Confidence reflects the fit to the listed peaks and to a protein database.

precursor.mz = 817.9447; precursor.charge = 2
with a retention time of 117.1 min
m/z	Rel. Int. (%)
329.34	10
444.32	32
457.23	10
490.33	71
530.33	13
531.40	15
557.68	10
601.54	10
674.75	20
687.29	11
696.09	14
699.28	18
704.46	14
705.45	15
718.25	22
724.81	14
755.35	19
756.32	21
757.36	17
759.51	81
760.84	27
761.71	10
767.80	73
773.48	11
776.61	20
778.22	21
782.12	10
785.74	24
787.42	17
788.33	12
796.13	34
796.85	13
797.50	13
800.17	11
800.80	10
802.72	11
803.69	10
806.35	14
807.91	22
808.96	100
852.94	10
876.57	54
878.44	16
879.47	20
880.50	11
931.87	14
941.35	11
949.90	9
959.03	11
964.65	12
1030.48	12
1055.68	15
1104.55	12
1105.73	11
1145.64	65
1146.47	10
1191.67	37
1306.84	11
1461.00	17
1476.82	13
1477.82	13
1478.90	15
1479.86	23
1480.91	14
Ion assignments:
329.34: b1
444.32: b2
490.33: y4
531.40: b3
704.46: y6
759.51: b5
808.96: parent-H2O²⁺
876.57: y8
1030.48: b8
1104.55: y10
1145.64: b9
1146.47: b9 M+1
1191.67: y11
Hits:
1. [+229.1629]-VDSLDTAVDTLTR, 99%
Mods: a TMT 6/10/11-plex tag on the N-terminus; Formula: C66[13C]4H120N17[15N]O26; Precursor error: +1.4 ppm; Intensity explained: 38%; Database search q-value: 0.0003; Protein match: Uncharacterized protein (PAPYR_2217, A0ABQ8UPU9); Location: 130-142; Taxon: Paratrimastix pyriformis

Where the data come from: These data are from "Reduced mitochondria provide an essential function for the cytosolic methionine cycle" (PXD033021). Material from Paratrimastix pyriformis was analysed. Enzyme: trypsin. Acquisition: CID on Orbitrap Fusion. Fragment tolerance: 0.5 m/z.